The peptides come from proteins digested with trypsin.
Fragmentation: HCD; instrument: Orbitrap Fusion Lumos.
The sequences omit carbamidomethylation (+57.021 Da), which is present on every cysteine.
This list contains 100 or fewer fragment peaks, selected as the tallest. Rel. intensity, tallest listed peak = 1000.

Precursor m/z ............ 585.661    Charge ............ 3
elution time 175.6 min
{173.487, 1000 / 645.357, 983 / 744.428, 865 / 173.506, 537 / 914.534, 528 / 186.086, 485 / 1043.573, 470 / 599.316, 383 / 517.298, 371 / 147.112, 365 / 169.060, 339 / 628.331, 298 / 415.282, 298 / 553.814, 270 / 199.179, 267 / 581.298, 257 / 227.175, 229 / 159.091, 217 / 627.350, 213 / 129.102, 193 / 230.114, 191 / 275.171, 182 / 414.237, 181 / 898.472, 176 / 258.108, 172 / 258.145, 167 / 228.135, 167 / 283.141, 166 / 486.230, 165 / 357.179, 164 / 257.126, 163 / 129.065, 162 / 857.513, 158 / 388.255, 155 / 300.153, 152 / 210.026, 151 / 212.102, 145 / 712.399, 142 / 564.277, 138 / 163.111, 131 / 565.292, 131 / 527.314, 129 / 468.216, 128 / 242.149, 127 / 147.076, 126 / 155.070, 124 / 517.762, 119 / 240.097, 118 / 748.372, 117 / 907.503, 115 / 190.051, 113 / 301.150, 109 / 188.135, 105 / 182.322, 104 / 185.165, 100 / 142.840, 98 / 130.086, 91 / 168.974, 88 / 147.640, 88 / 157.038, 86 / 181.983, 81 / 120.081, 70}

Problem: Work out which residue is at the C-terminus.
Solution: Lysine, i.e. K.

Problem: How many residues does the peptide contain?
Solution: The peptide is 16 residues long.

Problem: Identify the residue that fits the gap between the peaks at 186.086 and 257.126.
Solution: It works out to 71.040, which fits alanine (A) (residue mass 71.037).

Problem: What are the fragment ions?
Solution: 129.102: y1-H2O+, 130.086: y1-NH3+, 147.112: y1+, 169.060: b2-NH3+, 186.086: b2+, 199.179: internal-LL-CO, 212.102: internal-TQ-H2O, 227.175: internal-LL, 228.135: internal-VQ, 230.114: internal-TQ, 240.097: b3-NH3+, 242.149: internal-QL, 257.126: b3+, 258.108: internal-QE, 258.145: y2-NH3+, 275.171: y2+, 283.141: internal-QAT-H2O, 301.150: internal-QAT, 357.179: internal-VQE, 388.255: y3+, 414.237: internal-ATQL, 468.216: b5-H2O+, 486.230: b5+, 517.298: y4+, 581.298: b6-H2O+, 599.316: b6+, 627.350: y5-H2O+, 628.331: y5-NH3+, 645.357: y5+, 712.399: b7+, 744.428: y6+, 857.513: y7+, 898.472: b9+, 914.534: y8+, 1043.573: y9+

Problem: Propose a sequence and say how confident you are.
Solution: GQATQLLEGLVQELQK
Confidence: confident

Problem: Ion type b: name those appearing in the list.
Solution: b2, b3, b5, b6, b7 and b9.

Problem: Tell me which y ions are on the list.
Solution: y1, y2, y3, y4, y5, y6, y7, y8 and y9.

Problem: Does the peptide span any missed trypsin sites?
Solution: Zero missed sites.

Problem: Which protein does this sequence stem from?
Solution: Signal transducer and activator of transcription 5A (Stat5a, P42230), residues 55 to 70.